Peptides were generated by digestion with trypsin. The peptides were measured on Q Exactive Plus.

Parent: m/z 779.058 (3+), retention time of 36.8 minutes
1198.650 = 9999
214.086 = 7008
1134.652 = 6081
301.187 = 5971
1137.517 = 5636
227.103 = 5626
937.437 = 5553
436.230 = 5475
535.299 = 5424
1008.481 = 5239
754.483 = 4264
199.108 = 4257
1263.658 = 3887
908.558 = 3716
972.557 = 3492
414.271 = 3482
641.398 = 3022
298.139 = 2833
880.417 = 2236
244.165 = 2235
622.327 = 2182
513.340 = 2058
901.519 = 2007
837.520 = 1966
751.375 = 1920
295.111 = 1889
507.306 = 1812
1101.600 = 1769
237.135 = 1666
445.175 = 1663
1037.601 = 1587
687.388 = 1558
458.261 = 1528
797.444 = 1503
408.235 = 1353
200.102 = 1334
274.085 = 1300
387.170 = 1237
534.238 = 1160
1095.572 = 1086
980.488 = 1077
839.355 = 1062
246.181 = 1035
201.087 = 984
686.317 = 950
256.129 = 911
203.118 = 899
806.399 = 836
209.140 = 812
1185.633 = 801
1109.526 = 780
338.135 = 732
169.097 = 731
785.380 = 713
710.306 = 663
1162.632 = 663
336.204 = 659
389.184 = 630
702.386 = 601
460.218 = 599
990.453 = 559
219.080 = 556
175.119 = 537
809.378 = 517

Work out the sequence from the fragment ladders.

Precursor record: m/z 779.058 | charge 3+ | neutral mass 2334.152 Da.

y series from the C-terminal end, starting value H2O + H+ (19.018):
y2 244.165: +225.147 = maybe K + P; order not shown
y3 301.187: +57.022 = G
y4 414.271: +113.084 = L/I
y5 513.340: +99.069 = V
y6 641.398: +128.058 = Q
y7 754.483: +113.085 = L/I
y8 901.519: +147.036 = M(+15.99)
y9 972.557: +71.038 = A
y10 1101.600: +129.043 = E
y11 1198.650: +97.050 = P
Last y -> MH+ (whole peptide): 1136.51 = an unread stretch

From the N-terminus, the b series, with one proton (1.007) as its origin:
b2 200.102: +199.095 = maybe A + Q; order not shown
b4 436.230: +236.128 = maybe H + V; order not shown
b5 535.299: +99.069 = V
b6 622.327: +87.028 = S
b7 751.375: +129.048 = E
b8 880.417: +129.042 = E
b9 937.437: +57.020 = G
b10 1008.481: +71.044 = A
b11 1137.517: +129.036 = E

Result: {199.095}{236.128}VSEEGAEPEAM(+15.99)LQVLG{225.147}, incomplete where a mass is shown. Read L as L or I.

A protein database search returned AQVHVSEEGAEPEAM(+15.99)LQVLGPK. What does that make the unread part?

AQ accounts for the 199.095 gap (calc. 199.096).
VH accounts for the 236.128 gap (calc. 236.127).
PK accounts for the 225.147 gap (calc. 225.148).
The peptide's calculated mass is 2334.153 Da.

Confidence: 0.99
Assignments: 1198.650 [y11+], 1134.652 [y11-CH4SO+], 301.187 [y3+], 1137.517 [b11+], 227.103 [int EP], 937.437 [b9+], 436.230 [b4+], 535.299 [b5+], 1008.481 [b10+], 754.483 [y7+], 199.108 [int EP-CO], 908.558 [y9-CH4SO+], 972.557 [y9+], 414.271 [y4+], 641.398 [y6+], 298.139 [int AEP], 880.417 [b8+], 244.165 [y2+], 622.327 [b6+], 513.340 [y5+], 901.519 [y8+], 837.520 [y8-CH4SO+], 751.375 [b7+], 507.306 [a5+], 1101.600 [y10+], 237.135 [int VH], 445.175 [int PEAM(+15.99)], 1037.601 [y10-CH4SO+], 408.235 [a4+], 200.102 [b2+], 201.087 [int AE], 686.317 [int PEAM(+15.99)LQ], 209.140 [int VH-CO], 1109.526 [a11+], 336.204 [int VHV], 389.184 [int M(+15.99)LQ], 460.218 [b9-H2O++], 219.080 [int AM(+15.99)]